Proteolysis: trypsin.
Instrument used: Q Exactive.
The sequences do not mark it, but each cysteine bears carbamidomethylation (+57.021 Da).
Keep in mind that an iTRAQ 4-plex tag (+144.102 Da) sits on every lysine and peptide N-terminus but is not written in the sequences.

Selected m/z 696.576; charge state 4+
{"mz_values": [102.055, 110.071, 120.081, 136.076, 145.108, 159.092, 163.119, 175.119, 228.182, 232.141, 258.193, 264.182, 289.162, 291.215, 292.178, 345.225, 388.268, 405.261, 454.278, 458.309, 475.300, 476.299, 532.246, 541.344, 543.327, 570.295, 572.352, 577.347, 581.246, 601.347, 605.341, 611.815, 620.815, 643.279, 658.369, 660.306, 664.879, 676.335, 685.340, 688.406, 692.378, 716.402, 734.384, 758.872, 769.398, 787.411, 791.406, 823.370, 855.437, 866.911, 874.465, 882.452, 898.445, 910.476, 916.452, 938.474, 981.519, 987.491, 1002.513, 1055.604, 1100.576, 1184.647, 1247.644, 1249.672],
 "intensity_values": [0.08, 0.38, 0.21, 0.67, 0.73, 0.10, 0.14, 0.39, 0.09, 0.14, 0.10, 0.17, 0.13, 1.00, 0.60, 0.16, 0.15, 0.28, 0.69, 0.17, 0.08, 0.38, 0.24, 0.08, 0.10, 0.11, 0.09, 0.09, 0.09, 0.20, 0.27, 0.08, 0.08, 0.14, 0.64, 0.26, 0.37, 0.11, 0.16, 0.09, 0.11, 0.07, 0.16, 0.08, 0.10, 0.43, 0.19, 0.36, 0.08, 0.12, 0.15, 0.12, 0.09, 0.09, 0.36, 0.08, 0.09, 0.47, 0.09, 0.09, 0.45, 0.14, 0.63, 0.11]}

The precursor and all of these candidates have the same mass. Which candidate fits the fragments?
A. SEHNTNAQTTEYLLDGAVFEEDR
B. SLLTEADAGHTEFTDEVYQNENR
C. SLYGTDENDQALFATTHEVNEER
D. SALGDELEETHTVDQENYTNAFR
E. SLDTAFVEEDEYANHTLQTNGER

Selected: B, SLLTEADAGHTEFTDEVYQNENR. Matched b and y ions stand at 2 for A, 16 for B, 4 for C, 3 for D and 4 for E.

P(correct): 99%
Assignments: {"imm(E)": 102.06, "imm(H)": 110.07, "imm(F)": 120.08, "imm(Y)": 136.08, "tag ion": 145.11, "y(1)": 175.12, "b(1)": 232.14, "y(2)": 289.16, "b(2)": 345.23, "b(3)": 458.31, "y(4)": 532.25, "b(4)-H2O": 541.34, "b(10)²⁺": 570.30, "b(11)-H2O²⁺": 611.82, "b(11)²⁺": 620.82, "y(5)-NH3": 643.28, "y(5)": 660.31, "b(12)-H2O²⁺": 676.34, "b(12)²⁺": 685.34, "b(5)": 688.41, "b(13)²⁺": 758.87, "y(6)": 823.37, "b(15)²⁺": 866.91, "b(7)": 874.47, "b(9)": 1002.51}